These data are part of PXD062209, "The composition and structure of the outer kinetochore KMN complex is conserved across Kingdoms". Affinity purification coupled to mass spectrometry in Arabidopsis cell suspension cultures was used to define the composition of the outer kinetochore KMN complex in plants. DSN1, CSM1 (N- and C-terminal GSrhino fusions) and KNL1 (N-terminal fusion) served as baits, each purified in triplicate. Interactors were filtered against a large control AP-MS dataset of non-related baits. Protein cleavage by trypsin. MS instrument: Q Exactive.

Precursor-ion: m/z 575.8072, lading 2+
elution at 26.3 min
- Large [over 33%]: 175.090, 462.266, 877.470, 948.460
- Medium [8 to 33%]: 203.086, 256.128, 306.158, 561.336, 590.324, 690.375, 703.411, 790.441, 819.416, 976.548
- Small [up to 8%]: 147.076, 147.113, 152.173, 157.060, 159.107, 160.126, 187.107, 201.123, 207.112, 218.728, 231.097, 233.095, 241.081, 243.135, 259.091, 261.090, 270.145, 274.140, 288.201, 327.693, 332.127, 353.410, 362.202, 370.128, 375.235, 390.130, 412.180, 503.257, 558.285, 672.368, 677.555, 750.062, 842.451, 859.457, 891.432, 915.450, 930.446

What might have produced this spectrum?
SSVSSLQSSIR [99%]

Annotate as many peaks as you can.
y2: 288.20
y3: 375.24
y4: 462.27
y5: 590.32
y6: 703.41
y7: 790.44
y8: 877.47
y9: 976.55
b3: 274.14
y8-H2O: 859.46
b2-H2O: 157.06
b3-H2O: 256.13
a2: 147.08
internal-SV: 187.11
internal-SL: 201.12